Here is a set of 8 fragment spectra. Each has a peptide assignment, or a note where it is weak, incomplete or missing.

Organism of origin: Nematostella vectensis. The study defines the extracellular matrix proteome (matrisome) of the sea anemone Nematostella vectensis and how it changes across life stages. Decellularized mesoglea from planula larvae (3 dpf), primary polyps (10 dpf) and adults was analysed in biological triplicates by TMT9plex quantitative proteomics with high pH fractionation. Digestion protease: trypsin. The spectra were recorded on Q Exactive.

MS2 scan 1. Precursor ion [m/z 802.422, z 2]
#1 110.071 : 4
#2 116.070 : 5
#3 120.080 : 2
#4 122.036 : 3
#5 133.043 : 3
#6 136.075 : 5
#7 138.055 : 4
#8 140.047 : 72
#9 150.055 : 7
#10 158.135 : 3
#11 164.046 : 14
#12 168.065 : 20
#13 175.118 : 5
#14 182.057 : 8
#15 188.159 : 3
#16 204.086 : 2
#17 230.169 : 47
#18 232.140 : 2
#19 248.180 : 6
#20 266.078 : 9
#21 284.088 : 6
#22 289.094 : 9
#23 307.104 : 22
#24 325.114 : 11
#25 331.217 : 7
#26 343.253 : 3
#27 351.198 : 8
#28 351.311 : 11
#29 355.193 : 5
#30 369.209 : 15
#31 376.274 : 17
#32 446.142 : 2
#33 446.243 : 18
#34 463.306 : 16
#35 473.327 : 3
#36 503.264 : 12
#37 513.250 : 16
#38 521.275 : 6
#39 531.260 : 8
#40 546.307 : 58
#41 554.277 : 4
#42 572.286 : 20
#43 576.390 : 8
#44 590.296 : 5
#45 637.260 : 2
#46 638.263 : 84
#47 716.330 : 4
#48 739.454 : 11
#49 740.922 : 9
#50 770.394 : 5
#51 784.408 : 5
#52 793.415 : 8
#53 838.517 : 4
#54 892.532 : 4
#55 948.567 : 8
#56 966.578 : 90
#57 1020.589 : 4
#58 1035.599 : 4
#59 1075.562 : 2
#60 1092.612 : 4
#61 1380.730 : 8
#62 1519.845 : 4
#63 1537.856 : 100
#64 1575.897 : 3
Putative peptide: no peptide assigned

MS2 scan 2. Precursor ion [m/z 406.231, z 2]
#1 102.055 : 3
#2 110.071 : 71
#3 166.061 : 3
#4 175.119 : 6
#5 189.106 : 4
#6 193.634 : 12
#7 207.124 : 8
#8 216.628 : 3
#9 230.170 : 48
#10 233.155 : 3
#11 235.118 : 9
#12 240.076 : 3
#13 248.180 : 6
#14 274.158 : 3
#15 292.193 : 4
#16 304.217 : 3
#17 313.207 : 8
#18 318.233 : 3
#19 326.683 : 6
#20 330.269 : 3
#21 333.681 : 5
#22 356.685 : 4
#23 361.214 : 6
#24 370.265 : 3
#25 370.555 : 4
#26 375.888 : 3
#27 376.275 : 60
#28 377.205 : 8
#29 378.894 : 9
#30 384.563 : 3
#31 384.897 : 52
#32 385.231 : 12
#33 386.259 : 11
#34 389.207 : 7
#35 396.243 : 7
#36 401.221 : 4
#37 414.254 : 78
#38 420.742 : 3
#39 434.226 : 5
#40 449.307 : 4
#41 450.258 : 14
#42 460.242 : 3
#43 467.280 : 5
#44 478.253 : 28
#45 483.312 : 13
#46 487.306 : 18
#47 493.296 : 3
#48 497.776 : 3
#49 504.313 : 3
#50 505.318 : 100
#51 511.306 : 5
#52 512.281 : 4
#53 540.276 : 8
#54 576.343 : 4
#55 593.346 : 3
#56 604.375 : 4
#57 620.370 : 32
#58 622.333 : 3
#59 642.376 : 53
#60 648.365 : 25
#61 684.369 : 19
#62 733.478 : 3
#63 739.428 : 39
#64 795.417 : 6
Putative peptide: no peptide assigned

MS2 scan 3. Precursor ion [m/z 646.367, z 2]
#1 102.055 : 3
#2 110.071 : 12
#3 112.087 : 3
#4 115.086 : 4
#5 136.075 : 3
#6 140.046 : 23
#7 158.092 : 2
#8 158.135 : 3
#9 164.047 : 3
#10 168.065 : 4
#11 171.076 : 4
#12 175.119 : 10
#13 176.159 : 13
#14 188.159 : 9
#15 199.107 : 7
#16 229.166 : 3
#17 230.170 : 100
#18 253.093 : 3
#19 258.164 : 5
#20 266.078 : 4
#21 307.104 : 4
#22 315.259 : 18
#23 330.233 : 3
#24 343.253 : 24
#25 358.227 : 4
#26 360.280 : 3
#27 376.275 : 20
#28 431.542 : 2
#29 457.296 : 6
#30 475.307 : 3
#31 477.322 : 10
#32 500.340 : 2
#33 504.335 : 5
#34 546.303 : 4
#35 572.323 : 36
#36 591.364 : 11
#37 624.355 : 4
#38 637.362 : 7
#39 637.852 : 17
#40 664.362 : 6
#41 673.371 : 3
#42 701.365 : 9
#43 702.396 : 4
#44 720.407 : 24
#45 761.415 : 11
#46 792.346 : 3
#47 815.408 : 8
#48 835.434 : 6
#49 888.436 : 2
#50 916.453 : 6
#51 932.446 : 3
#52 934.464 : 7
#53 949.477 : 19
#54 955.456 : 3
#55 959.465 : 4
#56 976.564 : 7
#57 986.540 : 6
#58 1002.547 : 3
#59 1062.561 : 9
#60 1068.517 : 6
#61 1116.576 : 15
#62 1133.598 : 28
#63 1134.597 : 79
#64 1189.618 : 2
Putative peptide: [TMT6plex]-LNDENTK[TMT6plex] - probable
Modified residues: a TMT 6/10/11-plex tag on the N-terminus and a TMT 6/10/11-plex tag on K7; Organism: Nematostella vectensis
Peak labels: 230.17 [cleaved tag] | 572.32 [b3] | 343.25 [b1] | 720.41 [y4] | 376.28 [y1] | 949.48 [y6] | 315.26 [a1] | 637.85 [prec-NH3++] | 591.36 [y3] | 477.32 [y2] | 701.37 [b4] | 815.41 [b5] | 637.36 [prec-H2O++] | 835.43 [y5] | 457.30 [b2] | 916.45 [b6] | 702.40 [y4-H2O] | 932.45 [y6-NH3] | 673.37 [a4] | 102.06 [imm E]

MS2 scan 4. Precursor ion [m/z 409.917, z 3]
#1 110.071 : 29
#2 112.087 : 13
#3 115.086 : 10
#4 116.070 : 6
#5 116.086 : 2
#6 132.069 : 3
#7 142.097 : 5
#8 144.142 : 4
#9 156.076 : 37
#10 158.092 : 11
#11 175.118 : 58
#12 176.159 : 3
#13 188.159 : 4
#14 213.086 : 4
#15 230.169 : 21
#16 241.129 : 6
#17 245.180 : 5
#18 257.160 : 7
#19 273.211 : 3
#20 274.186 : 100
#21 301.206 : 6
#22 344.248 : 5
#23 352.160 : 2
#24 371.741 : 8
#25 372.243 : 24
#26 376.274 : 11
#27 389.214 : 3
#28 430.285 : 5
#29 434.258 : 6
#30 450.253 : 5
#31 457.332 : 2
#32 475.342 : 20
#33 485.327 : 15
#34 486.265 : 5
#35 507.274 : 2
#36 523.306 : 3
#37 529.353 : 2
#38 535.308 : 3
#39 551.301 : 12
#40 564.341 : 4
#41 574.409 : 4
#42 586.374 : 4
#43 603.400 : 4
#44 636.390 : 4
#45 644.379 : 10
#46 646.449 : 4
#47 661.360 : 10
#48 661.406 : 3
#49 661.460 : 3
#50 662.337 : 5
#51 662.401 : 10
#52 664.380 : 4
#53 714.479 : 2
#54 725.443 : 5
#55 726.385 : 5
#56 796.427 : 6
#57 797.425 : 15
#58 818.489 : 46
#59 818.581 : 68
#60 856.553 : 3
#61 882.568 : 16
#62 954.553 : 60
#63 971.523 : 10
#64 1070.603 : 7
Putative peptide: [TMT6plex]-AAITRPDVR - confident
Modified residues: a TMT 6/10/11-plex tag on the N-terminus; Organism: Nematostella vectensis
Peak labels: 274.19 [y2] | 954.55 [b7] | 175.12 [y1] | 372.24 [b2] | 230.17 [cleaved tag] | 485.33 [b3] | 112.09 [imm R-NH3] | 158.09 [y1-NH3] | 371.74 [b5++] | 257.16 [y2-NH3] | 301.21 [b1] | 725.44 [b5-NH3] | 486.27 [y4] | 344.25 [a2] | 726.39 [y6-NH3] | 213.09 [PD internal] | 586.37 [b4] | 273.21 [a1] | 389.21 [y3] | 457.33 [a3]

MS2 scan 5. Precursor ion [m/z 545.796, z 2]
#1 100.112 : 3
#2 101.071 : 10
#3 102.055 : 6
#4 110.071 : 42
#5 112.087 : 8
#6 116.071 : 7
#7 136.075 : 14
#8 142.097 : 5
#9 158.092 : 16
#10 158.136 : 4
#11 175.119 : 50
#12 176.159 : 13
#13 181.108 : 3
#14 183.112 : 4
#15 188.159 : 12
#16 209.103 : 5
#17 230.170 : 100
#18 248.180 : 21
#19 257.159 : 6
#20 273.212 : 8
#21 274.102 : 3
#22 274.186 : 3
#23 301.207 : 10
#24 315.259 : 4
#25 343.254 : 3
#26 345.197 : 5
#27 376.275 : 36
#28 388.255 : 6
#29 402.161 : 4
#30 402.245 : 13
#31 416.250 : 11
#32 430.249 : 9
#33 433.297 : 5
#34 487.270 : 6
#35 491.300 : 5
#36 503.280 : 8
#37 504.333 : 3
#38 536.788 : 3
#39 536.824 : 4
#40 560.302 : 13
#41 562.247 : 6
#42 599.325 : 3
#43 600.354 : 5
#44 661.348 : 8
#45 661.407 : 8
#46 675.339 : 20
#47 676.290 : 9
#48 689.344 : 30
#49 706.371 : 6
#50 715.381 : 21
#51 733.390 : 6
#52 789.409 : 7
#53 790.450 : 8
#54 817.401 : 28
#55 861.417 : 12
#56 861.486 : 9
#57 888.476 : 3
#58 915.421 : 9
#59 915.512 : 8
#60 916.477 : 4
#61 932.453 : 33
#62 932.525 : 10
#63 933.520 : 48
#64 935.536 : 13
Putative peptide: [TMT6plex]-WSGEQVR - likely
Peak labels: 230.17 [cleaved tag] | 175.12 [y1] | 689.34 [b4] | 817.40 [b5] | 675.34 [y6] | 158.09 [y1-NH3] | 560.30 [b3] | 402.25 [y3] | 416.25 [b1] | 101.07 [imm Q] | 112.09 [imm R-NH3] | 661.35 [a4] | 503.28 [b2] | 789.41 [a5] | 388.26 [a1] | 257.16 [y2-NH3] | 102.06 [imm E] | 402.16 [SGEQ internal] | 916.48 [b6] | 274.19 [y2] | 274.10 [SGE internal] | 888.48 [a6] | 536.79 [prec-H2O++]

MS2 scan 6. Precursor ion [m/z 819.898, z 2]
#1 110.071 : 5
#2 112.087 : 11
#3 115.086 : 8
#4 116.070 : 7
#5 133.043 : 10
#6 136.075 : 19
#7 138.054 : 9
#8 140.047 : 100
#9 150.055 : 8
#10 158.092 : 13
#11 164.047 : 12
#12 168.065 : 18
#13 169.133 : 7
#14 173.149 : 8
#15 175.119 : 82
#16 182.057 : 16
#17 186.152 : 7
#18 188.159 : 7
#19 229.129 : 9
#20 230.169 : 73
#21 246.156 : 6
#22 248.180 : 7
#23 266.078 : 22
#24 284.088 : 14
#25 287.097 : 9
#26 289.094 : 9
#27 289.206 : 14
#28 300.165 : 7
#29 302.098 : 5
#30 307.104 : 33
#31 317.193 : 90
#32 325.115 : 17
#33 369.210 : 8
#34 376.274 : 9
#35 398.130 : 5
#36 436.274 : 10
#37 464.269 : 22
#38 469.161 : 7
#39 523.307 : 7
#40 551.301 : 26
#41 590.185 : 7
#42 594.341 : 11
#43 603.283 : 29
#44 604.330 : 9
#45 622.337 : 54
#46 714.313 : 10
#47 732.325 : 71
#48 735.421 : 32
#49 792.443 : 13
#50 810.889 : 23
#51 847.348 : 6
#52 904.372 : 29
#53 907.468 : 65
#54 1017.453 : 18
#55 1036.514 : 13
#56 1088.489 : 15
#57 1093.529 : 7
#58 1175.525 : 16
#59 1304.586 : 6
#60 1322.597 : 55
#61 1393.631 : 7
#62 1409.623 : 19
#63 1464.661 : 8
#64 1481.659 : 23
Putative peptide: not identified

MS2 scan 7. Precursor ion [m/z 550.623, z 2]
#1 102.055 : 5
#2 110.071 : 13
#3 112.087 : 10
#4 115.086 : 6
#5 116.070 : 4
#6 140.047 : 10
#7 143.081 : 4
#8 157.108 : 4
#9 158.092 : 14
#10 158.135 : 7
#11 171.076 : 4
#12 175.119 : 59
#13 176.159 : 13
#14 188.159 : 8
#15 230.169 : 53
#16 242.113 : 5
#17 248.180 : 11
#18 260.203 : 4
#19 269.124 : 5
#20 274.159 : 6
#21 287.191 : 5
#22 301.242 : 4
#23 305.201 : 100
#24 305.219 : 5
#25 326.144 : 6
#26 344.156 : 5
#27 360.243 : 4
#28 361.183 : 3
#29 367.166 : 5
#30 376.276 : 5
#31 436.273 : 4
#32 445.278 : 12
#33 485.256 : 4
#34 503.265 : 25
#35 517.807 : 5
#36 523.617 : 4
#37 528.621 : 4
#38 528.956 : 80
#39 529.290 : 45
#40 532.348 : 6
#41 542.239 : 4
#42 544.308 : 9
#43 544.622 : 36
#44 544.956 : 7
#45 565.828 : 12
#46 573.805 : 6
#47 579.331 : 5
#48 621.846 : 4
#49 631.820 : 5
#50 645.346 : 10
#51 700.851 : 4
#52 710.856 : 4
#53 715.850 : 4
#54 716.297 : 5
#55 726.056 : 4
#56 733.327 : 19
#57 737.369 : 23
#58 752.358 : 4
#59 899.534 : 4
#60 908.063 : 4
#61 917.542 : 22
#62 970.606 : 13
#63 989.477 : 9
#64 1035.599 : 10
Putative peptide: no reliable match

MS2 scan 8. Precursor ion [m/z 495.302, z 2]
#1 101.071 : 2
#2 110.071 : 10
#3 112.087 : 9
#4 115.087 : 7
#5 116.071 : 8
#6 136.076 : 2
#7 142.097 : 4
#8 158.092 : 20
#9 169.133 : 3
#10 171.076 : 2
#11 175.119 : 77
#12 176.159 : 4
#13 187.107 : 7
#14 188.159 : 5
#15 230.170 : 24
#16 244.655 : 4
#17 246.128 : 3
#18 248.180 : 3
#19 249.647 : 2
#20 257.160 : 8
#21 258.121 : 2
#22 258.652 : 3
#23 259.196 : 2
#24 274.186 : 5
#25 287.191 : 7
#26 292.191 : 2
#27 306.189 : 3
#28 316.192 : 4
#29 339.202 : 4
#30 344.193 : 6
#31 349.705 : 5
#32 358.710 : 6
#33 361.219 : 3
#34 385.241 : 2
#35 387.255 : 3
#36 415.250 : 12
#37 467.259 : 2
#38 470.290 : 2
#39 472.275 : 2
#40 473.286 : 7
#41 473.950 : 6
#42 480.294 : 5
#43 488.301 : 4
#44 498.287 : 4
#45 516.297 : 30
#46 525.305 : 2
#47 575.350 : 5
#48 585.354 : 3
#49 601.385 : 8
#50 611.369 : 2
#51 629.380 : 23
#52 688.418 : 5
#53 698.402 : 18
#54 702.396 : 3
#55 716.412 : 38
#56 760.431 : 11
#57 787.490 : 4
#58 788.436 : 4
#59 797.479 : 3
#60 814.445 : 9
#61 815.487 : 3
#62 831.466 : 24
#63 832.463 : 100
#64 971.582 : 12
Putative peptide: [TMT6plex]-GQTLSVR - probable
Modified residues: a TMT 6/10/11-plex tag on the N-terminus; Organism: Nematostella vectensis
Peak labels: 175.12 [y1] | 716.41 [b5] | 516.30 [b3] | 230.17 [cleaved tag] | 629.38 [b4] | 158.09 [y1-NH3] | 698.40 [b5-H2O] | 415.25 [b2] | 112.09 [imm R-NH3] | 601.39 [a4] | 257.16 [y2-NH3] | 187.11 [SV internal] | 287.19 [b1] | 344.19 [y3-NH3] | 575.35 [y5] | 688.42 [a5] | 274.19 [y2] | 787.49 [a6] | 498.29 [b3-H2O] | 488.30 [a3] | 361.22 [y3] | 815.49 [b6] | 387.26 [a2] | 611.37 [b4-H2O] | 101.07 [imm Q] | 259.20 [a1]